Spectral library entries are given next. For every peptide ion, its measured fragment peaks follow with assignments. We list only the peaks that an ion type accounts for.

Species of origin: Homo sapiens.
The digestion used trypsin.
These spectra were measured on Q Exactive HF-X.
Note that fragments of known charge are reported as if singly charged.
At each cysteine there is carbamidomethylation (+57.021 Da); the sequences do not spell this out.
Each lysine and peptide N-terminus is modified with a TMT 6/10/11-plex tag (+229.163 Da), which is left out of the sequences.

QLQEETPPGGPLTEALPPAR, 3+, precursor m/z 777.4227
{102.055, 104} <imm(E)>
{155.081, 90} <int PG>
{175.119, 378} <y1>
{212.103, 136} <int PGG>
{230.170, 362} <intact tag>
{252.134, 94} <int PPG>
{309.156, 230} <int PPGG>
{326.182, 78} <y3-NH3>
{330.234, 83} <a1>
{343.209, 79} <y3>
{358.229, 403} <b1>
{423.235, 244} <y4-NH3>
{440.262, 1000} <y4>
{471.313, 389} <b2>
{553.346, 149} <y5>
{571.377, 62} <a3>
{599.372, 463} <b3>
{624.383, 289} <y6>
{700.420, 78} <a4>
{728.414, 474} <b4>
{753.426, 234} <y7>
{829.462, 168} <a5>
{854.473, 315} <y8>
{857.457, 693} <b5>
{930.510, 187} <a6>
{940.492, 387} <b6-H2O>
{958.504, 616} <b6>
{967.557, 66} <y9>
{1064.611, 218} <y10>
{1121.631, 112} <y11>
{1178.653, 247} <y12>
{1266.652, 93} <b10>
{1275.705, 761} <y13>
{1372.758, 942} <y14>
Confidence: 0.99

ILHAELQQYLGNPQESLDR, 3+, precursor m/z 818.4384
{101.071, 73} <imm(Q)>
{110.071, 119} <imm(H)>
{136.076, 168} <imm(Y)>
{175.119, 238} <y1>
{201.087, 20} <int AE>
{226.119, 54} <int PQ>
{230.170, 142} <intact tag>
{242.150, 38} <int LQ>
{257.125, 32} <int QQ>
{273.118, 21} <y2-NH3>
{290.146, 23} <y2>
{315.259, 38} <a1>
{343.254, 93} <b1>
{355.161, 52} <int PQE>
{442.193, 19} <int PQES>
{456.338, 213} <b2>
{490.262, 105} <y4>
{565.403, 81} <a3>
{593.398, 541} <b3>
{619.305, 62} <y5>
{636.440, 25} <a4>
{664.435, 294} <b4>
{670.304, 21} <int PQESLD>
{747.362, 31} <y6>
{765.482, 148} <a5>
{775.474, 43} <b5-H2O>
{793.477, 1000} <b5>
{827.390, 28} <y7-NH3>
{844.416, 299} <y7>
{878.567, 81} <a6>
{906.561, 455} <b6>
{958.458, 49} <y8>
{998.453, 26} <y9-NH3>
{1006.625, 61} <a7>
{1015.480, 323} <y9>
{1016.609, 35} <b7-H2O>
{1034.620, 443} <b7>
{1128.564, 186} <y10>
{1134.683, 36} <a8>
{1145.654, 108} <b8-NH3>
{1162.678, 261} <b8>
{1291.626, 136} <y11>
{1308.719, 21} <b9-NH3>
{1325.742, 50} <b9>
{1402.661, 33} <y12-NH3>
{1419.682, 55} <y12>
Confidence: 0.99

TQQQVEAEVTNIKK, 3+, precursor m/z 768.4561
{101.071, 23} <imm(Q)>
{102.055, 17} <imm(E)>
{230.170, 227} <intact tag>
{331.218, 36} <b1>
{376.275, 68} <y1>
{459.277, 31} <b2>
{480.835, 12} <y4++>
{587.336, 21} <b3>
{715.395, 102} <b4>
{733.535, 50} <y2>
{814.463, 33} <b5>
{943.507, 44} <b6>
{960.661, 13} <y4>
{961.664, 14} <y4 M+1>
{1014.542, 23} <b7>
{1061.708, 79} <y5>
{1143.587, 53} <b8>
{1160.775, 22} <y6>
{1360.867, 12} <y8>
{1489.899, 27} <y9>
{2303.354, 1000} <precursor>
Confidence: 0.99

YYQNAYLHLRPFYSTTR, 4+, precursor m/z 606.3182
{101.071, 211} <imm(Q)>
{110.071, 936} <imm(H)>
{120.081, 240} <imm(F)>
{136.076, 1000} <imm(Y)>
{158.092, 148} <y1-NH3>
{175.119, 472} <y1>
{223.155, 168} <int LH-CO>
{230.170, 889} <intact tag>
{251.150, 254} <int LH>
{365.239, 100} <a1>
{393.234, 470} <b1>
{528.302, 170} <a2>
{556.298, 560} <b2>
{684.356, 518} <b3>
{798.401, 416} <b4>
{869.436, 130} <b5>
{871.431, 423} <y7>
{1010.506, 90} <y8-NH3>
{1123.589, 128} <y9-NH3>
{1140.616, 370} <y9>
{1260.648, 252} <y10-NH3>
{1277.674, 874} <y10>
{1390.758, 559} <y11>
{1553.822, 433} <y12>
{1624.863, 146} <y13>
{1738.895, 197} <y14>
Confidence: 0.99